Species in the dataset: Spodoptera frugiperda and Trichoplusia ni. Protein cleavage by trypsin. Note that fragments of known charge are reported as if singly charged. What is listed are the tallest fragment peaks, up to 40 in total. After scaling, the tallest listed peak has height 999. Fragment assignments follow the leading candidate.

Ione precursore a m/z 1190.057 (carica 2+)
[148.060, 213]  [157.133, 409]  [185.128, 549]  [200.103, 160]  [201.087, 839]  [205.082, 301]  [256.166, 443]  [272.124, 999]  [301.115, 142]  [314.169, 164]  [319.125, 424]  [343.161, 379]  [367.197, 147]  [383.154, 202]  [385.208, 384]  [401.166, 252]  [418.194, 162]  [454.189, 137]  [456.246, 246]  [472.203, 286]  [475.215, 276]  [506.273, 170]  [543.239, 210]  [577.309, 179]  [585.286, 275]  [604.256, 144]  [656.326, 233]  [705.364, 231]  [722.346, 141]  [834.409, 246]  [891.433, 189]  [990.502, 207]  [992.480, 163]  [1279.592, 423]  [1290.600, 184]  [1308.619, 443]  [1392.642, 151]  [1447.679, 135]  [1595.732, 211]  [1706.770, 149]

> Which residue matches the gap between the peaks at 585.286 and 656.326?
Difference 71.040, in line with alanine (A) (residue mass 71.037).

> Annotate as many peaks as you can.
148.060 y1 +E
205.082 y2 +G
319.125 y4 +GG
418.194 y5 +V
475.215 y6 +G
604.256 y7 +E
1308.619 y14
1595.732 y17 +SAE
185.128 b2 +AI
256.166 b3 +A
385.208 b4 +E
456.246 b5 +A
585.286 b6 +E
656.326 b7 +A
1392.642 b14
301.115 y4-H2O
1290.600 y14-H2O
1706.770 y18-NH3
367.197 b4-H2O
157.133 a2
200.103 int(AQ)
201.087 int(AE)
272.124 int(AEA)
314.169 int(IAE)
343.161 int(EGVG)
401.166 int(AEAE)
506.273 int(PSHIA)
577.309 int(PSHIAA)

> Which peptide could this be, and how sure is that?
AIAEAEAQSAEPSHIAAQEGVGGGE
Reliability: 0.99

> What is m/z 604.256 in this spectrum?
It is y7 at m/z 604.256: the last 7 residues (EGVGGGE), charge 1+.